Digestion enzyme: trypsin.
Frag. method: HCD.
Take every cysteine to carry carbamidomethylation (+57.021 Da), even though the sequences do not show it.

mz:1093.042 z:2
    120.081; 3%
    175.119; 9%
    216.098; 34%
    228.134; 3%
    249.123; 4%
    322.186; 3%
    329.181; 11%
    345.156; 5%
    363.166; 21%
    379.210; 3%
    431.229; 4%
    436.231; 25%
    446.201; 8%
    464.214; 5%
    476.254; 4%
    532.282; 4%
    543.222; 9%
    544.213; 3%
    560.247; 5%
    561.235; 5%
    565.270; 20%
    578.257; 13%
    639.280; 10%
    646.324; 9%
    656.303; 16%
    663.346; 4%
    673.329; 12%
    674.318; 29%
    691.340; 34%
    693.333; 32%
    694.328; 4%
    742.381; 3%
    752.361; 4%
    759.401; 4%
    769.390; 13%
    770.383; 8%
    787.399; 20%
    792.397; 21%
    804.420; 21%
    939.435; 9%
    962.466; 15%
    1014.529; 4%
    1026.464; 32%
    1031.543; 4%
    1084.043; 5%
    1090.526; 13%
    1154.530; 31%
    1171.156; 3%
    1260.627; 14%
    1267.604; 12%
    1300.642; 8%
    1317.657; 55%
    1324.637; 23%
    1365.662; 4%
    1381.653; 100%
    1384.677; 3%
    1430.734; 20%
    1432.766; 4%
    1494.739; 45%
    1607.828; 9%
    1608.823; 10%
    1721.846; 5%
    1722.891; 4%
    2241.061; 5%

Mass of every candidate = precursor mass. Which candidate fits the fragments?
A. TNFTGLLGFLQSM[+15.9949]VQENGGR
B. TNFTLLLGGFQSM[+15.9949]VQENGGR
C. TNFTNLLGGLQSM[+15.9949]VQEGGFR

C, peptide TNFTNLLGGLQSM[+15.9949]VQEGGFR.

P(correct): 99%
Labelled peaks: 120.08 [F immonium]; 175.12 [y1]; 216.10 [b2]; 228.13 [int(NL)]; 249.12 [int(FT)]; 322.19 [y2]; 329.18 [int(TNL)]; 345.16 [b3-18]; 363.17 [b3]; 379.21 [y3]; 436.23 [y4]; 446.20 [b4-18]; 464.21 [b4]; 476.25 [int(FTNL)]; 560.25 [b5-18]; 561.24 [b5-17]; 565.27 [y5]; 578.26 [b5]; 663.35 [a6]; 673.33 [b6-18]; 674.32 [b6-17]; 691.34 [b6]; 693.33 [y6]; 787.40 [b7-17]; 792.40 [y7]; 804.42 [b7]; 939.44 [y8]; 962.47 [y9-64]; 1014.53 [b10-17]; 1026.46 [y9]; 1031.54 [b10]; 1084.04 [p-18^2]; 1090.53 [y10-64]; 1154.53 [y10]; 1260.63 [y12-64]; 1267.60 [y11]; 1317.66 [y13-64]; 1324.64 [y12]; 1381.65 [y13]; 1430.73 [y14-64]; 1494.74 [y14]; 1607.83 [y15]; 1608.82 [y15 M+1]; 1721.85 [y16]